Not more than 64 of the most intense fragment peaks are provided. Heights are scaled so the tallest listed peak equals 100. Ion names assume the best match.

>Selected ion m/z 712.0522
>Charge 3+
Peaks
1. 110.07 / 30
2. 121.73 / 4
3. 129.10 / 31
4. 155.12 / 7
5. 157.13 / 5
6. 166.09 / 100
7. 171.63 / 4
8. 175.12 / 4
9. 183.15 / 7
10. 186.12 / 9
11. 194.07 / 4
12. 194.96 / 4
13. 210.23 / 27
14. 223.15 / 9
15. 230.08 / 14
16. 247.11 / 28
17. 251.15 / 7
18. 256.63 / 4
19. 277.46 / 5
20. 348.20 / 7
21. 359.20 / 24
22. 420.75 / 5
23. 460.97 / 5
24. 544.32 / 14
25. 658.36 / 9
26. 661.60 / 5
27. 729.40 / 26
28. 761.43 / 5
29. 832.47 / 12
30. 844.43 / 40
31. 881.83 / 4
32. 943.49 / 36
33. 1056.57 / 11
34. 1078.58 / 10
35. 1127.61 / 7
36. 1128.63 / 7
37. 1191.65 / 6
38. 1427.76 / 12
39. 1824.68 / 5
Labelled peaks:
175.12	y1 +R
359.20	y3 +PS
544.32	y5 +GK
658.36	y6 +N
729.40	y7 +A
844.43	y8 +D
943.49	y9 +V
1056.57	y10 +L
1127.61	y11 +A
1427.76	y14 +SNV
247.11	b2 +VM[Oxidation]
1078.58	b10
1191.65	b11 +L
186.12	int GK
223.15	int LH-CO
251.15	int LH
348.20	int PLH
110.07	imm. H
Match: VM[Oxidation]PLHISNVALVDANGKPSR [99%]
Modified residues: oxidation on M2
Formula: C92H156N28O28S
Calculated mass: 2133.1365 Da
Precursor error: -0.8 ppm
Matched intensity: 53%
Bond coverage: 11 of 19
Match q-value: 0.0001
Protein match: Large ribosomal subunit protein uL24 (rplX, Q0K630)
Residues: 60-79
Observed mass: 2133.135 Da
Residues the ladder does not order: V1-M2, P3-I6, S7-V9, G16-K17, P18-S19

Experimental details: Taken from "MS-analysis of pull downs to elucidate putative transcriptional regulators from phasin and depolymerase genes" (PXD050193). Taxon: Cupriavidus necator H16. Promoter pull-down assays with crude protein extracts of a Ralstonia eutropha (Cupriavidus necator) H16-derived PHA copolymer-producing strain were used to find putative transcriptional regulators of the phasin gene phaP1 and the depolymerase genes phaZ3 and phaZ5. Extracts came from the growth phase (24 h, basal PHA) and the PHA-accumulation phase (72 h) on canola oil. Sample details: strain: Re2058/pCB113 (derived from H16); material: promoter pull-down eluate from crude protein extract; medium: mineral salts medium with canola oil and urea; treatment: promoter DNA pull-down. Proteins were cut into peptides with trypsin. Run on Q Exactive HF. The peak lists were processed by MaxQuant, which moves fragments of known charge to their 1+ m/z.